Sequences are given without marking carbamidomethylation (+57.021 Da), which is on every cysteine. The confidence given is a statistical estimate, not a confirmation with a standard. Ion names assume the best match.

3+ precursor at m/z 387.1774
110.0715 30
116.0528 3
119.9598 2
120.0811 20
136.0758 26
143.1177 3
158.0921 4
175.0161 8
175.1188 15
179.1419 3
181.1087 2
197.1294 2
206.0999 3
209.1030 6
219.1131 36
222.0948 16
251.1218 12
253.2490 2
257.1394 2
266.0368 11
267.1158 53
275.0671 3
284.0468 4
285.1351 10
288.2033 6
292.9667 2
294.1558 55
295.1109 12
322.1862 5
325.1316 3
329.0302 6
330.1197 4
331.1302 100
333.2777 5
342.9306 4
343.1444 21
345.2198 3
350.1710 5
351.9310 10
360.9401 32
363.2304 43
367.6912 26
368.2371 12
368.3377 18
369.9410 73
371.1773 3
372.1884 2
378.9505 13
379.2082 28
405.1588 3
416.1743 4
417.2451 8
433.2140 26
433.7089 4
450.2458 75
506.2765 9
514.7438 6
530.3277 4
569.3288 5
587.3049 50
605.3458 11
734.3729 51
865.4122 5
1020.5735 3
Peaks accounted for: 175.1188 -> y1 +R; 322.1862 -> y2 +F; 379.2082 -> y3 +G; 450.2458 -> y4 +A; 587.3049 -> y5 +H; 294.1558 -> y5^2; 734.3729 -> y6 +F; 367.6912 -> y6^2; 865.4122 -> y7 +M; 433.2140 -> y7^2; 514.7438 -> y8^2 +Y; 295.1109 -> b2 +MY; 158.0921 -> y1-NH3; 267.1158 -> a2; 181.1087 -> internal HA-CO; 209.1030 -> internal HA; 257.1394 -> internal FH-CO; 285.1351 -> internal FH; 416.1743 -> internal MFH; 110.0715 -> imm H; 120.0811 -> imm F; 136.0758 -> imm Y
Putative IDs:
  MYMFHAGFR (near certain)
Molecular formula: C54H74N14O11S2
Calculated mass: 1158.5103 Da
Mass error: +0.1 ppm
Intensity explained: 49%
Taxon: Homo sapiens
Precursor neutral mass: 1158.510 Da
Order taken from the database: none

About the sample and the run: Taxon: Homo sapiens. enzyme=trypsin. Ions fragmented via HCD.